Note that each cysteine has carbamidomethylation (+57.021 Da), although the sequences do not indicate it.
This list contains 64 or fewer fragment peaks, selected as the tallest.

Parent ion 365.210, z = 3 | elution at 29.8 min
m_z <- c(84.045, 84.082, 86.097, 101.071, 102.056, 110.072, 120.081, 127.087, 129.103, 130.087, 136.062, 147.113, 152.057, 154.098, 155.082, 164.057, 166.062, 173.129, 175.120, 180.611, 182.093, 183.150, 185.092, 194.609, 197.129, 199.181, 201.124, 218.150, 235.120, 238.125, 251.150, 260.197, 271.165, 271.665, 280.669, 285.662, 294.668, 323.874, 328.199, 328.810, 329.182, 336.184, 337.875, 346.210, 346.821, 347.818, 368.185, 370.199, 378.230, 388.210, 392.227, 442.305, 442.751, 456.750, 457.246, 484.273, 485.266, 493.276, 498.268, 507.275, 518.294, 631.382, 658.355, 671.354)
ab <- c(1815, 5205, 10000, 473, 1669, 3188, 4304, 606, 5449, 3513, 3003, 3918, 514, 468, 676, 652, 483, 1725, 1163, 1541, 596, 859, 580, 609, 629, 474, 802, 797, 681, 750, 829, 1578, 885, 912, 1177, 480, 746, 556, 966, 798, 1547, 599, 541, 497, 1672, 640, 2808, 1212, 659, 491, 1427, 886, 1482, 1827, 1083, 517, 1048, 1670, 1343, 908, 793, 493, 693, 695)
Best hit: HLHSIM[Oxidation]VLK
Estimated probability: 0.99
Modifications: oxidation on M6
Molecular formula: C49H84N14O12S
Matched intensity: 45%
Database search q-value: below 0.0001
From protein: Importin-5 (IPO5, O00410)
Location: 488-496
Organism: Homo sapiens
Neutral mass: 1092.608 Da
Assignments: 84.082 [imm. K-17], 86.097 [imm. L/I], 110.072 [imm. H], 129.103 [y1-18], 130.087 [y1-17], 147.113 [y1], 194.609 [b3^2], 238.125 [b4^2], 251.150 [b2], 260.197 [y2], 285.662 [b5-18^2], 294.668 [b5^2], 368.185 [b6^2], 370.199 [b3-18], 388.210 [b3], 442.305 [y4-64]

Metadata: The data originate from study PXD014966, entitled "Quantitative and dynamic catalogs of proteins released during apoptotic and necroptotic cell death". Organism: Homo sapiens. Conditions of this sample: treatment: vehicle (DMSO); time: 7 h; method: label-free. Protein digestion was performed with trypsin. Fragmentation by HCD.